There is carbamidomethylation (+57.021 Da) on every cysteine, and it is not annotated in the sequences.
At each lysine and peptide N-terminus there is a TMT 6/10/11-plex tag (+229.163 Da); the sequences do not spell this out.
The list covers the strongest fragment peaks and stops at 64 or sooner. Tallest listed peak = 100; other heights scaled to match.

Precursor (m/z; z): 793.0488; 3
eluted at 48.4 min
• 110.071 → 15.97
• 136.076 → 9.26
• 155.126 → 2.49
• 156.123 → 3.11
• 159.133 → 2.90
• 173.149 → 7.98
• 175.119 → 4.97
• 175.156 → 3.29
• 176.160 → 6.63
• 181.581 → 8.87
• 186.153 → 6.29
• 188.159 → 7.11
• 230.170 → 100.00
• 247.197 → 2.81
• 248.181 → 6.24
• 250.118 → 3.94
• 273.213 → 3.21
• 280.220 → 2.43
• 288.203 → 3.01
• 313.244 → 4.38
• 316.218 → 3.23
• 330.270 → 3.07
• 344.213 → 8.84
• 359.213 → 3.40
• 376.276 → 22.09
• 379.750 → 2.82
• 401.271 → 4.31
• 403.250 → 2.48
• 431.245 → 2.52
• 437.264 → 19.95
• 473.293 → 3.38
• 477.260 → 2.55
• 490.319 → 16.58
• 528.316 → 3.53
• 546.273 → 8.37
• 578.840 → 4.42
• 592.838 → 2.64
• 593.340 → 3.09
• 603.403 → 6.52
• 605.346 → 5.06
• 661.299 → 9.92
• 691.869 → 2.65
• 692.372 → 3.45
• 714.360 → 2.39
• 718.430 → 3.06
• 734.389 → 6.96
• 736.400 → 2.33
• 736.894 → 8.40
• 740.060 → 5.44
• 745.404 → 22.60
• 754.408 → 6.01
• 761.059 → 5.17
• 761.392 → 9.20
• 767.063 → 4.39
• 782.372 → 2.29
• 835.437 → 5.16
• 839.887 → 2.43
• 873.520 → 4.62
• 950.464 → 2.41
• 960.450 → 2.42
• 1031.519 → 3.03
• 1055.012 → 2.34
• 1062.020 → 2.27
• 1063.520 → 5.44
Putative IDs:
1) NSDDMNKNS[Phospho]DDLNK	99%
Elemental formula: C85[13C]12H161N23[15N]3O38PS
Share of listed intensity explained: 41%
Backbone bonds with an ion: 8 of 13
Protein: Uncharacterized protein (PF3D7_1462100, Q8IKL3)
Residues: 860-873
Measured neutral mass: 2376.125 Da
Stretches of unproven order: M5-D10
Matched peaks:
230.170,intact tag
316.218,a1
344.213,b1
376.276,y1
403.250,a2
431.245,b2
473.293,y2-NH3
490.319,y2
546.273,b3
603.403,y3
661.299,b4
718.430,y4

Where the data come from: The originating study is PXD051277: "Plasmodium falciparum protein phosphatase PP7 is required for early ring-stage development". The biological source of the sample is Plasmodium falciparum 3D7. Recorded for this sample: strain: 3D7 DiCre PP7-HA:loxP; material: schizonts (saponin-lysed parasite pellet); medium: RPMI 1640 with Albumax II in human erythrocytes; extract: SMOAC phosphopeptide enrichment, basic reversed-phase fractionation; tmt channels: vehicle (DMSO) vs rapamycin-induced PP7 disruption, 5 each; fraction: fraction 4. Proteolysis was carried out with trypsin. Instrument = Orbitrap Eclipse; fragmentation = HCD.